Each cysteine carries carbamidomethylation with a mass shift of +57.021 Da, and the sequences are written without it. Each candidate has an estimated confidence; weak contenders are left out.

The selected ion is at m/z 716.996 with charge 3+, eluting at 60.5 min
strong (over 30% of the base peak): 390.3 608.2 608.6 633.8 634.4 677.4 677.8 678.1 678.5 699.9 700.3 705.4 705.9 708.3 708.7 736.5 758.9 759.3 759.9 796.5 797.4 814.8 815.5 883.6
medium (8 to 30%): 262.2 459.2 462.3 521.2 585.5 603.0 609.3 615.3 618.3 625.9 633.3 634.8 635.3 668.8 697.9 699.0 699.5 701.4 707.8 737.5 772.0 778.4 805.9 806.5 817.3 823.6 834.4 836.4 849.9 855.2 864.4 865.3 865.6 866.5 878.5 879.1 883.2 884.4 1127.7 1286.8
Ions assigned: y2 +SR = 262.2, y3 +Q = 390.3, y4 +M = 521.2, y6 +QS = 736.5, y7 +Q = 864.4, y10^2 +FSA = 585.5, y11^2 +P = 633.8, y12^2 +S = 677.4, y13^2 +Y = 759.3, b5 = 633.3, b6 +Y = 796.5, b7 +S = 883.6, b9 +PF = 1127.7, b12^2 +SAQ = 707.8, b14^2 +QS = 814.8, b6-H2O = 778.4, b10^2 or y5 = 608.2, y6 M+1 = 737.5, b6 M+1 = 797.4
Top candidate: ELDFQYSPFSAQQSMQSR
Probability correct: 99%
Lower-ranked matches: none found
Elemental formula: C93H137N25O32S | Explained intensity: 34% | Bonds covered: 10 of 17 | Observed mass: 2147.966 Da | Stretches of unproven order: E1-Q5, S10-A11, Q13-S14, S17-R18

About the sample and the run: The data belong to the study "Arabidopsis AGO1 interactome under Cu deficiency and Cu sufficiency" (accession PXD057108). Taxon: Arabidopsis thaliana. Recorded for this sample: strain: Col-0; material: seedlings; time: 12 days growth; extract: Strep-Tactin affinity purification of TST-AGO1 complexes. Cleaved with trypsin. Fragmentation was carried out by CID, with Orbitrap Fusion as the instrument. MS2 resolution: low (0.5 m/z tolerance).